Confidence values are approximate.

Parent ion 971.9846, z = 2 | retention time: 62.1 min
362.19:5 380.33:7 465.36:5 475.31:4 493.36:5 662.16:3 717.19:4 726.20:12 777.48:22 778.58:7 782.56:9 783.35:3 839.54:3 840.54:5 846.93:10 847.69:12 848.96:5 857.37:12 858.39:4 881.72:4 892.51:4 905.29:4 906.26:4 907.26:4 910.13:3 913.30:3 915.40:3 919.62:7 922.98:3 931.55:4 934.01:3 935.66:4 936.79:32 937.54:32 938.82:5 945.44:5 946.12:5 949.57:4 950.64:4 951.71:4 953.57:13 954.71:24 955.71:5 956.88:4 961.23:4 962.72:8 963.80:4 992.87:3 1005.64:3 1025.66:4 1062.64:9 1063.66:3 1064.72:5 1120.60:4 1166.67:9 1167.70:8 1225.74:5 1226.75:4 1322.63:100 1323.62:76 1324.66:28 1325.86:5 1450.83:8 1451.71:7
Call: YSEIKPYGLDWSELSR (99%)
Modifications: none
Chemical formula: C89H131N21O28
Calculated monoisotopic mass: 1941.9472 Da
Precursor error: +3.8 ppm
Protein match: Astrotactin-1 (Astn1, Q61137)
Residues: 1263-1278
Organism: Mus musculus
Measured neutral mass: 1941.955 Da
What each peak is:
362.19 5 b3-H2O
380.33 7 b3
465.36 5 a4
475.31 4 b4-H2O
493.36 5 b4
662.16 3 ?
717.19 4 ?
726.20 12 y12^2
777.48 22 y6
778.58 7 y6 iso1
782.56 9 y13^2
783.35 3 ?
839.54 3 ?
840.54 5 ?
846.93 10 y14^2
847.69 12 ?
848.96 5 ?
857.37 12 ?
858.39 4 ?
881.72 4 ?
892.51 4 y7
905.29 4 ?
906.26 4 ?
907.26 4 ?
910.13 3 ?
913.30 3 ?
915.40 3 ?
919.62 7 ?
922.98 3 ?
931.55 4 ?
934.01 3 ?
935.66 4 ?
936.79 32 ?
937.54 32 ?
938.82 5 ?
945.44 5 ?
946.12 5 ?
949.57 4 ?
950.64 4 ?
951.71 4 ?
953.57 13 ?
954.71 24 ?
955.71 5 ?
956.88 4 ?
961.23 4 ?
962.72 8 ?
963.80 4 ?
992.87 3 ?
1005.64 3 y8
1025.66 4 ?
1062.64 9 y9
1063.66 3 y9 iso1
1064.72 5 ?
1120.60 4 ?
1166.67 9 b10
1167.70 8 ?
1225.74 5 y10
1226.75 4 y10 iso1
1322.63 100 y11
1323.62 76 y11 iso1
1324.66 28 ?
1325.86 5 ?
1450.83 8 y12
1451.71 7 y12 iso1

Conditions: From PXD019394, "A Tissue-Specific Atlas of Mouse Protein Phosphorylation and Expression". Biological source: Mus musculus. Sample details: run type: fraction series; material: brain; extract: whole proteome, in-gel tryptic digest; fraction: 4. The enzyme used for digestion was trypsin. Measured on LTQ Orbitrap (CID). Fragments were measured at unit resolution, so match them within 0.5 m/z.